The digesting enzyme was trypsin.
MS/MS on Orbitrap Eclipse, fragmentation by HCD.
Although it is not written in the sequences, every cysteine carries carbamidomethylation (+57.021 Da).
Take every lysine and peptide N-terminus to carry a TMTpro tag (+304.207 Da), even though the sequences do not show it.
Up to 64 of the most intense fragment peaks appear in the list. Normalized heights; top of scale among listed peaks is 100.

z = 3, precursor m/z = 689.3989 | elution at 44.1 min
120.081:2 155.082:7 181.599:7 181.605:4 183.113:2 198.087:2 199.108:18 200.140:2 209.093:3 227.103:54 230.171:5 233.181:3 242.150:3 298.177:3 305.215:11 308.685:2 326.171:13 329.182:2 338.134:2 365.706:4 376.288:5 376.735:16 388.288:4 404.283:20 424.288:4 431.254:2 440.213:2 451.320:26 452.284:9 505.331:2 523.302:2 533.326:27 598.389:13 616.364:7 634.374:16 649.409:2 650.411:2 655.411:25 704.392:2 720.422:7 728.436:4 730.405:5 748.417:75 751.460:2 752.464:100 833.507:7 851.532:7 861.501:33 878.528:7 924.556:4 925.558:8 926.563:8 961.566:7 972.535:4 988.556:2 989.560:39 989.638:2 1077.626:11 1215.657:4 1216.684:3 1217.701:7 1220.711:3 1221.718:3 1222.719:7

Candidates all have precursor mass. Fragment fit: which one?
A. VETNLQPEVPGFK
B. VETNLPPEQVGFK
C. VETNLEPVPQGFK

A (VETNLQPEVPGFK). Matching b and y ions: 14 for A, 8 for B and 8 for C.

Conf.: 0.99
Annotation: y4 = 752.464, b4 = 748.417, internal PE = 227.103, b6 = 989.560, b5 = 861.501, b2 = 533.326, y1 = 451.320, y3 = 655.411, b1 = 404.283, internal PE-CO = 199.108, b3 = 634.374, y4²⁺ = 376.735, internal PEV = 326.171, y2 = 598.389, cleaved tag = 305.215, y7 = 1077.626, a4 = 720.422, a5 = 833.507, a6 = 961.566, b3-H2O = 616.364, internal PG = 155.082, y5 = 851.532, b4-H2O = 730.405, a1 = 376.288, b6-NH3 = 972.535, b8 = 1215.657, internal LQ = 242.150, internal PE-H2O = 209.093, a2 = 505.331, immonium F = 120.081, internal TNL = 329.182